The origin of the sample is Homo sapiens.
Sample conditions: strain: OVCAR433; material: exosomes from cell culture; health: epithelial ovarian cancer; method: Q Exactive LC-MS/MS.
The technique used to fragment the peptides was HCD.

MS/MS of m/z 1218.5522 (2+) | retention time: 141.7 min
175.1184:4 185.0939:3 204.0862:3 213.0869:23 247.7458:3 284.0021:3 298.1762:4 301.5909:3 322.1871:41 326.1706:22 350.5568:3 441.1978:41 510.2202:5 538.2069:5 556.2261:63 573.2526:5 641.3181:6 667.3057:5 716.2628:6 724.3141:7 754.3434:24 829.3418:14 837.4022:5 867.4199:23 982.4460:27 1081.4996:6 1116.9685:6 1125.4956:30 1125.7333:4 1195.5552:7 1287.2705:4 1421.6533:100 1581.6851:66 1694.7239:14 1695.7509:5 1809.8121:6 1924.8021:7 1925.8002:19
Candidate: SVPDIDDIC(+57.02)PENVDISETDFR [very high, 99%]
Modified residues: carbamidomethylation on C9 | Elemental formula: C102H158N26O41S | Bond coverage: 13 of 20 | Protein match: Thrombospondin-1 (THBS1, P07996) | Location: 938-958 | Neutral mass: 2435.090 Da | Stretches of unproven order: S1-V2, P3-I5, D7-I8, P10-E11, E17-D19
Fragment assignments:
mz,ion
175.1184,y1
322.1871,y2
667.3057,y5
754.3434,y6
867.4199,y7
982.4460,y8
1081.4996,y9
1195.5552,y10
1421.6533,y12
1581.6851,y13
1809.8121,y15
1924.8021,y16
1125.4956,y19(2+)
1116.9685,y19-NH3(2+)
724.3141,b7-H2O
837.4022,b8-H2O
185.0939,int(PD-CO)
213.0869,int(PD)
326.1706,int(PDI)
441.1978,int(PDID)
556.2261,int(PDIDD)